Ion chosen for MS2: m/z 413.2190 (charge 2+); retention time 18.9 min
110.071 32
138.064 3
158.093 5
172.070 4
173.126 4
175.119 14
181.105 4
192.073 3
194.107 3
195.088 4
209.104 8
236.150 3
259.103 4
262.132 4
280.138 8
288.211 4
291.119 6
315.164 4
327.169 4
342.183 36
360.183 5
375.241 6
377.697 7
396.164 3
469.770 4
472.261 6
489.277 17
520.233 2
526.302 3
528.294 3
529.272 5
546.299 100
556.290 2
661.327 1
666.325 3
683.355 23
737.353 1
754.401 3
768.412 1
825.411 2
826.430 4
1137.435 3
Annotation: [(175.119, "y1 +R"), (546.299, "y4 +NEK"), (209.104, "b2 +HA"), (280.138, "b3 +A"), (158.093, "y1-NH3"), (528.294, "y4-H2O"), (529.272, "y4-NH3"), (262.132, "b3-H2O"), (181.105, "a2"), (110.071, "imm. H")]
Top candidate: HAANEKR (confidence 0.60); anything else (confidence 0.40)
Measured neutral mass: 824.423 Da

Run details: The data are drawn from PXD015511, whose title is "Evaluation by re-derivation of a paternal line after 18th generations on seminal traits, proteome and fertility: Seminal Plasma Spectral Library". The analysed material came from Oryctolagus cuniculus. The enzyme used for digestion was trypsin. Which instrument? TripleTOF 5600.